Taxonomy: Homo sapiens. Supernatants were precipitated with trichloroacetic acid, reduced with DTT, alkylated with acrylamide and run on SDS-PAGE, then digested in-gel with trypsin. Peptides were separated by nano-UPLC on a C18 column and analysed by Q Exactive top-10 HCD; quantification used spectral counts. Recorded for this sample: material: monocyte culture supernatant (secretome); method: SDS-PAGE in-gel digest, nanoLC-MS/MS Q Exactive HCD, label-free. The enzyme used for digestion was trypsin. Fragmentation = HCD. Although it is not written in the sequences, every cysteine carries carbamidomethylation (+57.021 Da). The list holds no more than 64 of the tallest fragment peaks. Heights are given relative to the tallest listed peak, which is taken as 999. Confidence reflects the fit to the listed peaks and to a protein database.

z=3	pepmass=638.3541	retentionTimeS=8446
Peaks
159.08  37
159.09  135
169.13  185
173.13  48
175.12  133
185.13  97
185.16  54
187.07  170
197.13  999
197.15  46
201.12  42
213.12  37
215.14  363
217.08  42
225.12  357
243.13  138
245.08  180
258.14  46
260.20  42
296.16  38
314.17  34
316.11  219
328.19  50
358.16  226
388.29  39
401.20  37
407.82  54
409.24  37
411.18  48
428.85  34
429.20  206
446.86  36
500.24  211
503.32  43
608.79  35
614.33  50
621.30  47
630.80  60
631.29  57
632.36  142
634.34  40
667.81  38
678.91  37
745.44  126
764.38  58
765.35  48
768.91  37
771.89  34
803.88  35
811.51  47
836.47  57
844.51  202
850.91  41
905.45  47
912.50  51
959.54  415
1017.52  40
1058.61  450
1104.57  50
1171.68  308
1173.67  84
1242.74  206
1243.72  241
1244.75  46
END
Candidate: (ac)-SLADELALVDVLEDKLK (99%)
Modifications: acetylation on the N-terminus | Bond coverage: 13 of 16 | Source protein: L-lactate dehydrogenase B chain (LDHB, P07195) | Location: 44-60 | Order not fixed by the main ion series: S1-L2, E5-L6, L16-K17
Marked peaks: 159.08 is AD-CO internal | 185.13 is LA internal | 187.07 is AD internal | 215.14 is a2 | 217.08 is DE-CO internal | 225.12 is b2-H2O | 243.13 is b2 | 245.08 is DE internal | 260.20 is y2 | 296.16 is b3-H2O | 314.17 is b3 | 316.11 is ADE internal | 328.19 is LVD internal | 358.16 is DEL internal | 388.29 is y3 | 401.20 is a4 | 411.18 is b4-H2O | 429.20 is b4 | 503.32 is y4 | 632.36 is y5 | 745.44 is y6 | 844.51 is y7 | 959.54 is y8 | 1058.61 is y9 | 1171.68 is y10 | 1242.74 is y11